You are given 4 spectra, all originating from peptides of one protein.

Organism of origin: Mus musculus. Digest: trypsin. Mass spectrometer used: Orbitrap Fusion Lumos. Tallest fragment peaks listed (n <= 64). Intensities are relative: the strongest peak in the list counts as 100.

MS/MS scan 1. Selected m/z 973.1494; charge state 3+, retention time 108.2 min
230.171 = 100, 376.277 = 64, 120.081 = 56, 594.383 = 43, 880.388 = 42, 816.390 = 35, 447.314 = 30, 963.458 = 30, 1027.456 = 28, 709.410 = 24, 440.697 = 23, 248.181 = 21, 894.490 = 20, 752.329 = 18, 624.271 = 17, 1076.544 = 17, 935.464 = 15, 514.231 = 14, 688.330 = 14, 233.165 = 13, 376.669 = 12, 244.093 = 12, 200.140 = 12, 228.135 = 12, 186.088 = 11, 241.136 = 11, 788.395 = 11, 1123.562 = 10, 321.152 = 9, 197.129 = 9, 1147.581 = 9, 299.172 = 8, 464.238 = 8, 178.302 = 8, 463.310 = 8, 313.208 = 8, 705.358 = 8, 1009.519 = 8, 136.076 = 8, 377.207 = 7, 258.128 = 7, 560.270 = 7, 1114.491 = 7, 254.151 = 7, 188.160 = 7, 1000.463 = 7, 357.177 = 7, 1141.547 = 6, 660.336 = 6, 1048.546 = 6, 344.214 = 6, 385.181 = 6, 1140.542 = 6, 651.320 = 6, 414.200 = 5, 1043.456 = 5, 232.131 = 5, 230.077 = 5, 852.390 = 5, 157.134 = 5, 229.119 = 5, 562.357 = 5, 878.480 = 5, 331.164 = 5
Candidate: [TMT6plex]-M[Oxidation]SC[Carbamidomethyl]QQFIANLDQLNDGQDFAK[TMT6plex]
Certainty: almost certain, 99%
Competing matches: -
Marked peaks:
120.081 imm F
186.088 int AN
200.140 int NL-CO
228.135 int NL
229.119 int LD
230.077 int ND
230.171 intact tag
244.093 int DQ
299.172 int IAN
357.177 int LDQ
376.277 y1
377.207 b1
414.200 int ANLD
447.314 y2
464.238 b2
560.270 b3-CH4SO
594.383 y3
624.271 b3
688.330 b4-CH4SO
709.410 y4
752.329 b4
788.395 y12-NH3^2
816.390 b5-CH4SO
852.390 a5
880.388 b5
894.490 y6
963.458 b6-CH4SO
1009.519 y7
1027.456 b6
1076.544 b7-CH4SO
1123.562 y8
1140.542 b7
1141.547 b7 isotope
1147.581 y18^2

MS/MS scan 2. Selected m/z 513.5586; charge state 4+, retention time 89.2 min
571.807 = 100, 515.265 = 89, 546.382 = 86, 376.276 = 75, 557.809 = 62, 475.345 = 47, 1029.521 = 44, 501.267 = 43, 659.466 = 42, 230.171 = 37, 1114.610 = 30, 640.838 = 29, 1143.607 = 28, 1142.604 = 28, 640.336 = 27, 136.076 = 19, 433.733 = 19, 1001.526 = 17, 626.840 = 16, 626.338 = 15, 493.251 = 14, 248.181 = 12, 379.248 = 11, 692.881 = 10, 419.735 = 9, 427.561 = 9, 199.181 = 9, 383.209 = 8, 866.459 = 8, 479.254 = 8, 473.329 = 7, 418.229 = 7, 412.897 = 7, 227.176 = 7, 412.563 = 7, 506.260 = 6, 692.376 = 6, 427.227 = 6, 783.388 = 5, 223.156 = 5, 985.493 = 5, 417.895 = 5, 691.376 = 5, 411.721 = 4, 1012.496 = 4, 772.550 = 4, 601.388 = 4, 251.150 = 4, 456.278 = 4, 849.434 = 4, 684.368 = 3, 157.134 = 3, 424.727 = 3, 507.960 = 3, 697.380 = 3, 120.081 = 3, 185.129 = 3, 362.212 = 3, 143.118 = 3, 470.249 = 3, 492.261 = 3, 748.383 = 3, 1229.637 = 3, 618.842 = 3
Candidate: [TMT6plex]-SRYETYIHLLAVK[TMT6plex]
Certainty: almost certain, 99%
Competing matches: -
Marked peaks:
136.076 imm Y
157.134 int LA-CO
185.129 int LA
199.181 int LL-CO
223.156 int IH-CO
227.176 int LL
230.171 intact tag
251.150 int IH
376.276 y1
383.209 b4^2
424.727 b5-H2O^2
427.227 b8^3
427.561 b8^3 isotope
433.733 b5^2
456.278 b2-NH3
475.345 y2
506.260 b6-H2O^2
515.265 b6^2
546.382 y3
571.807 b7^2
640.336 b8^2
640.838 b8^2 isotope
659.466 y4
748.383 b4-NH3
772.550 y5
849.434 b5-NH3
866.459 b5
1001.526 a6
1012.496 b6-NH3
1029.521 b6
1114.610 a7
1142.604 b7
1143.607 b7 isotope

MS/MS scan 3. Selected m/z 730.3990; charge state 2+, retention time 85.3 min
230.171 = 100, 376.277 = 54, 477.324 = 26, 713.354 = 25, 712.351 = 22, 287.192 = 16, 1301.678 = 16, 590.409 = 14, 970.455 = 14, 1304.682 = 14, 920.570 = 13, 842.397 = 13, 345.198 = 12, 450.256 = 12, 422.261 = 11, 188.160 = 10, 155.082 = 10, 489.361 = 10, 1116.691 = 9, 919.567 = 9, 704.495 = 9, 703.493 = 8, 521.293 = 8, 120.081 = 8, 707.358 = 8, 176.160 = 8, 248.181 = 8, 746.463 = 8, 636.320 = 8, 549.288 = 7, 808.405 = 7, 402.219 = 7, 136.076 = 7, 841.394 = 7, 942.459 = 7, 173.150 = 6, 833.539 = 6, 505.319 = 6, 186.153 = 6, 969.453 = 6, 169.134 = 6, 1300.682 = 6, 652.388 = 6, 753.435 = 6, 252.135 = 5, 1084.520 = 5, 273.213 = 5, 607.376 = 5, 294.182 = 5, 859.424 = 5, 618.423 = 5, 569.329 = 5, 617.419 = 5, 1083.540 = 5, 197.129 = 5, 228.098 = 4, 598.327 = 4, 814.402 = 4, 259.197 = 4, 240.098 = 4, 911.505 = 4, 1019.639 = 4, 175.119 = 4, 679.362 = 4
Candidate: [TMT6plex]-DGFSATFEK[TMT6plex]
Certainty: almost certain, 99%
Competing matches: -
Marked peaks:
120.081 imm F
230.171 intact tag
345.198 b1
376.277 y1
402.219 b2
505.319 y2
521.293 a3
549.288 b3
636.320 b4
652.388 y3
679.362 a5
707.358 b5
753.435 y4
808.405 b6
911.505 y6
1084.520 b8
Probably mixed in: [TMT6plex]-GYFDEQLK[TMT6plex] (2+, m/z 729.41): b2 450.256, y2 489.361, y3 617.419, b4 712.351, y4 746.463, b5 841.394, b6 969.453

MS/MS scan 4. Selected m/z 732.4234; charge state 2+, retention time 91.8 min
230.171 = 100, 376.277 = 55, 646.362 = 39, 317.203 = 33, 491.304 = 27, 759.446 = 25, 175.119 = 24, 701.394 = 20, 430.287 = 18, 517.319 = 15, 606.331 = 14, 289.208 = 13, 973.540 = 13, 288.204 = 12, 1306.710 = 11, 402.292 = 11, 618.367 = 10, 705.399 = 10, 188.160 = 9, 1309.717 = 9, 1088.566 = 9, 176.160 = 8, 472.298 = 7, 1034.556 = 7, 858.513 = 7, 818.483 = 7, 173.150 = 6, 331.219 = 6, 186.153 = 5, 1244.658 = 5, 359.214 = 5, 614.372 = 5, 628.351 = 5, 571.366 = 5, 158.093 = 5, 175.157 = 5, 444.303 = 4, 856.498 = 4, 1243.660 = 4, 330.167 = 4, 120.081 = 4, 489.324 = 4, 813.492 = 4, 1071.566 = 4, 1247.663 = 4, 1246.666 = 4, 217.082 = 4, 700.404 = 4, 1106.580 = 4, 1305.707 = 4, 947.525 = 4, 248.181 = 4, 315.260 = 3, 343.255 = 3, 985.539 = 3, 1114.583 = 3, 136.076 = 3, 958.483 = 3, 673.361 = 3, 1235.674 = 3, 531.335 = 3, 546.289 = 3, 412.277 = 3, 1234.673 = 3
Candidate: [TMT6plex]-SLSELVDDK[TMT6plex]
Certainty: almost certain, 99%
Competing matches: -
Marked peaks:
217.082 int SE
230.171 intact tag
289.208 a1
317.203 b1
330.167 int LSE
376.277 y1
402.292 a2
412.277 b2-H2O
430.287 b2
489.324 a3
491.304 y2
517.319 b3
606.331 y3
618.367 a4
628.351 b4-H2O
646.362 b4
705.399 y4
759.446 b5
818.483 y5
858.513 b6
947.525 y6
973.540 b7
1034.556 y7
1088.566 b8

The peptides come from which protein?
PH and SEC7 domain-containing protein 2 (Psd2, Q6P1I6).

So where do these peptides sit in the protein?
DGFSATFEK (132-140), MSCQQFIANLDQLNDGQDFAK (426-446), SLSELVDDK (473-481), SRYETYIHLLAVK (703-715).

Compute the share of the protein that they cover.
7% of the protein: 52 of 770 residues.